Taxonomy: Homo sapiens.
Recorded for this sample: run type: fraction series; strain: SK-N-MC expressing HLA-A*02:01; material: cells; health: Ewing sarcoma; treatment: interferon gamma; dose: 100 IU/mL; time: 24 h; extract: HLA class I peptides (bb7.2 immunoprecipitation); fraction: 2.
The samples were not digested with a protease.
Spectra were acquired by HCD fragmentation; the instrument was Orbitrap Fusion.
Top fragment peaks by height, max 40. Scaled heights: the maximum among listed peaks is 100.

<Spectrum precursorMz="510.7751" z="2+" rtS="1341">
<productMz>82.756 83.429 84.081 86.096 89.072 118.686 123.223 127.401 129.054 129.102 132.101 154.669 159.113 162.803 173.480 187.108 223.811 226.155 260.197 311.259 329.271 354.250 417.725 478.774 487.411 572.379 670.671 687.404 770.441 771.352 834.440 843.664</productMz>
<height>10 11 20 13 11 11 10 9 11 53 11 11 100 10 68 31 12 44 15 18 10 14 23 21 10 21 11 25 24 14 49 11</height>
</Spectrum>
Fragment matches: imm K-NH3 = 84.08, imm L/I = 86.10, y1 = 132.10, a2 = 159.11, b2 = 187.11, int. PK = 226.16, y2 = 260.20, int. PKK = 354.25, y7^2 = 417.73, precursor-CH4SO^2 = 478.77, y5 = 572.38, y6 = 687.40, y7-CH4SO = 770.44, y7 = 834.44
Proposed sequence: SVM[Oxidation]DSPKKL
Estimated confidence: confident, 99%
Calculated monoisotopic mass: 1019.5321 Da
Precursor mass error: +3.4 ppm
Explained intensity: 58%
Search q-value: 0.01
Source protein: THAP domain-containing protein 6 (THAP6, Q8TBB0)
Precursor neutral mass: 1019.536 Da